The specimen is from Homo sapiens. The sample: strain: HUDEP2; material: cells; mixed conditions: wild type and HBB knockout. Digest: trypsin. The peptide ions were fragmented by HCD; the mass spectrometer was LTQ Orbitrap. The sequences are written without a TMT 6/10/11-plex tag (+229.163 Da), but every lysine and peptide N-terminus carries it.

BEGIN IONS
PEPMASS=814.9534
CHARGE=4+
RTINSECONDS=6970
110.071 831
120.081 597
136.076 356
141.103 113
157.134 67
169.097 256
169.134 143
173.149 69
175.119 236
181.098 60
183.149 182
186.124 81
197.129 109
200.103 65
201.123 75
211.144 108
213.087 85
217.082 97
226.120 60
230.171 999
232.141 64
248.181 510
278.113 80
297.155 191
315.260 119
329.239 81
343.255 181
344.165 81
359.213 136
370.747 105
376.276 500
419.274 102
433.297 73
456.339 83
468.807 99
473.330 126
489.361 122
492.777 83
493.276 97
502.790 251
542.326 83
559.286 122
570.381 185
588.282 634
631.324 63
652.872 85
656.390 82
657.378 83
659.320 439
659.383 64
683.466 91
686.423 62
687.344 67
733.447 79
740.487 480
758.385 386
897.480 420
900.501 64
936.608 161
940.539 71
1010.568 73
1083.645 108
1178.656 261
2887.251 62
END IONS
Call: IINLGPVM(ox)LISEEQPAQPALPIQPEGTR (confidence 90%)
Mods: oxidation on M8
Formula: C142[13C]4H243N36[15N]O44S
Calculated monoisotopic mass: 3255.7740 Da
Error: +3.2 ppm
Share of listed intensity explained: 32%
Bond coverage: 13 of 27
Protein's organism: Homo sapiens
Observed mass: 3255.784 Da
Fragment ions: {"y1": 175.119, "y5": 559.286, "y6": 687.344, "y8": 897.480, "y9": 1010.568, "y11": 1178.656, "b1": 343.255, "b2": 456.339, "b3": 570.381, "b4": 683.466, "b5": 740.487, "b7": 936.608, "b8": 1083.645, "a1": 315.260, "internal QPA": 297.155, "internal PVM(ox)": 344.165, "whole tag": 230.171}